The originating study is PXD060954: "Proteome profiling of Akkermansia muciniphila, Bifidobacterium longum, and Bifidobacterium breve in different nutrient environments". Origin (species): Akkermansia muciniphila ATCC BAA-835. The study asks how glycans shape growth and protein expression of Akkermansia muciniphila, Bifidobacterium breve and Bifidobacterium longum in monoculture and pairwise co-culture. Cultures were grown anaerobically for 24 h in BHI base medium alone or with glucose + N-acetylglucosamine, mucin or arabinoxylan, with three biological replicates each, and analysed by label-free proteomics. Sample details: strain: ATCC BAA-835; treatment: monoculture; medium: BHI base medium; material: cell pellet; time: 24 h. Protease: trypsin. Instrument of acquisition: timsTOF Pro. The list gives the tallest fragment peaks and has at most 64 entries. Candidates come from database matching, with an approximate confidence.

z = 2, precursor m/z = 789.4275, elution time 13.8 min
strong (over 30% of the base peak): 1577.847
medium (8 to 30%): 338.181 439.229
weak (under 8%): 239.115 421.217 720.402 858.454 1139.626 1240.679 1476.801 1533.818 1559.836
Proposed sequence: THVTPIAPATAEELK
Confidence: 90%
Mods: none; Elemental formula: C70H116N18O23; Error: -3.6 ppm; Matched intensity: 96%; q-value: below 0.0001; Protein match: Phage holin family protein (Amuc_0163, B2ULW3); Position in protein: 118-132; Precursor neutral mass: 1576.840 Da; Order not fixed by the main ion series: P5-A7, P8-K15
Explained peaks:
m/z 239.115: b2
m/z 338.181: b3
m/z 421.217: b4-H2O
m/z 439.229: b4
m/z 720.402: b7
m/z 858.454: y8
m/z 1139.626: y11
m/z 1240.679: y12
m/z 1476.801: y14
m/z 1577.847: parent